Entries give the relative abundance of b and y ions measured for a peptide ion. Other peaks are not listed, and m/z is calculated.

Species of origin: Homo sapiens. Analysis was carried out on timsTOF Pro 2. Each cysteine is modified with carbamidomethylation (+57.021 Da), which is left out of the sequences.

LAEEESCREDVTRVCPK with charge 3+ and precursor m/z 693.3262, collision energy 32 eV
982.9437=0.755 "y16(2+)" / 975.4200=0.362 "b8" / 947.4251=0.553 "y15(2+)" /
917.9066=1.000 "b15(2+)" / 882.9038=0.623 "y14(2+)" / 837.8912=0.553 "b14(2+)" /
818.3825=0.596 "y13(2+)" / 760.4134=0.266 "y6" / 753.8612=0.436 "y12(2+)" /
710.3452=0.585 "y11(2+)" / 659.3657=0.154 "y5" / 487.7580=0.649 "y8(2+)" /
443.2137=0.548 "b4" / 430.2446=0.526 "y7(2+)" / 244.1656=0.271 "y2"

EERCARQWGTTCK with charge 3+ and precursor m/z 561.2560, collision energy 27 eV
1274.5695=0.066 "b10" / 880.3982=0.676 "y7" / 768.3275=0.691 "b12(2+)" /
712.3377=0.875 "y11(2+)" / 688.3122=0.684 "b11(2+)" / 637.7884=0.625 "b10(2+)" /
566.2603=0.213 "y5" / 558.7538=1.000 "b8(2+)" / 401.6849=0.596 "b6(2+)" /
307.1435=0.485 "y2" / 259.0925=0.757 "b2"

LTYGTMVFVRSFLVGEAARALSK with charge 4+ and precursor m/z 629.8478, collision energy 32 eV
1151.6224=0.297 "y21(2+)" / 1114.6578=0.309 "y11" / 1085.5775=0.371 "b20(2+)" /
1070.0908=0.354 "y20(2+)" / 1041.5801=0.520 "y19(2+)" / 1001.5738=0.428 "y10" /
991.0562=0.474 "y18(2+)" / 925.5359=0.737 "y17(2+)" / 902.5054=0.703 "y9" /
876.0018=0.548 "y16(2+)" / 845.4839=0.537 "y8" / 802.4676=0.691 "y15(2+)" /
758.4050=0.520 "b13(2+)" / 716.4413=0.697 "y7" / 667.3120=0.349 "b6" /
645.4042=0.337 "y6" / 423.2456=1.000 "y8(2+)" / 418.2660=0.349 "y4" /
347.2289=0.554 "y3" / 234.1448=0.411 "y2"

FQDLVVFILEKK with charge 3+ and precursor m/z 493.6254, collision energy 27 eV
975.6237=0.273 "y8" / 876.5553=0.597 "y7" / 849.4505=0.347 "b7" /
777.4869=0.562 "y6" / 702.3821=0.386 "b6" / 630.4185=0.500 "y5" /
603.3137=0.540 "b5" / 602.3710=0.483 "y10(2+)" / 517.3344=1.000 "y4" /
504.2453=0.301 "b4" / 404.2504=0.625 "y3" / 391.1612=0.568 "b3" /
389.2471=0.852 "y6(2+)" / 315.7129=0.778 "y5(2+)" / 276.1343=0.648 "b2" /
275.2078=0.574 "y2"

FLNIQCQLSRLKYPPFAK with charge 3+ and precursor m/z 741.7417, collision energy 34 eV
1039.0563=0.767 "b17(2+)" / 982.0328=0.277 "y16(2+)" / 868.4692=0.803 "y14(2+)" /
804.4399=0.635 "y13(2+)" / 722.3872=0.336 "y6" / 687.3715=0.350 "b11(2+)" /
616.3453=0.161 "b5" / 559.3239=1.000 "y5" / 488.2867=0.664 "b4" /
462.2711=0.737 "y4" / 375.2027=0.161 "b3" / 261.1598=0.781 "b2"

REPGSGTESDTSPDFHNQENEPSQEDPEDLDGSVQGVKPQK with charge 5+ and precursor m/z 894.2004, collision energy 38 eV
1436.0823=0.843 "b26(2+)" / 1416.5874=0.299 "b14" / 1378.5687=0.299 "b25(2+)" /
1314.0475=0.381 "b24(2+)" / 1250.0182=0.485 "b23(2+)" / 1206.5022=0.716 "b22(2+)" /
1204.5077=0.687 "b12" / 1157.9758=0.925 "b21(2+)" / 1142.6165=0.403 "y11" /
1117.4756=0.537 "b11" / 1093.4545=0.597 "b20(2+)" / 1077.0215=0.948 "y20(2+)" /
1036.4330=0.530 "b19(2+)" / 1028.4951=0.776 "y19(2+)" / 1027.5895=0.485 "y10" /
1016.4279=0.418 "b10" / 920.9498=0.604 "y17(2+)" / 814.3690=0.784 "b8" /
798.9150=1.000 "y15(2+)" / 784.4676=0.634 "y7" / 782.3315=0.552 "b15(2+)" /
685.8674=0.843 "y13(2+)" / 685.3264=0.858 "b7" / 656.4090=0.597 "y6" /
602.7574=0.455 "b12(2+)" / 584.2787=0.492 "b6" / 559.2415=0.978 "b11(2+)" /
527.2573=0.567 "b5" / 514.2984=0.463 "y10(2+)" / 451.2041=0.791 "b9(2+)" /
407.6881=0.866 "b8(2+)" / 372.2242=0.769 "y3" / 286.1510=0.425 "b2"

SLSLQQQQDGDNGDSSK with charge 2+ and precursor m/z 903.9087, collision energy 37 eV
1406.5779=0.561 "y13" / 1278.5193=0.636 "y12" / 1150.4607=0.084 "y11" /
1028.5007=1.000 "b9" / 1022.4021=0.439 "y10" / 913.4738=0.654 "b8" /
894.3436=0.720 "y9" / 785.4152=0.439 "b7" / 779.3166=0.626 "y8" /
657.3566=0.084 "b6" / 529.2980=0.495 "b5" / 493.2253=0.841 "y5" /
321.1768=0.813 "y3" / 288.1554=0.178 "b3"

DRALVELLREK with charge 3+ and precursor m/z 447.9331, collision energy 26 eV
886.5356=0.229 "y7" / 797.4516=0.345 "b7" / 787.4672=0.691 "y6" /
684.3675=0.385 "b6" / 658.4246=0.313 "y5" / 598.3433=0.679 "b10(2+)" /
555.3250=0.590 "b5" / 545.3406=1.000 "y4" / 533.8220=0.494 "b9(2+)" /
456.2565=0.514 "b4" / 443.7715=0.623 "y7(2+)" / 432.2565=0.603 "y3" /
343.1725=0.297 "b3" / 329.7159=0.414 "y5(2+)" / 273.1739=0.486 "y4(2+)"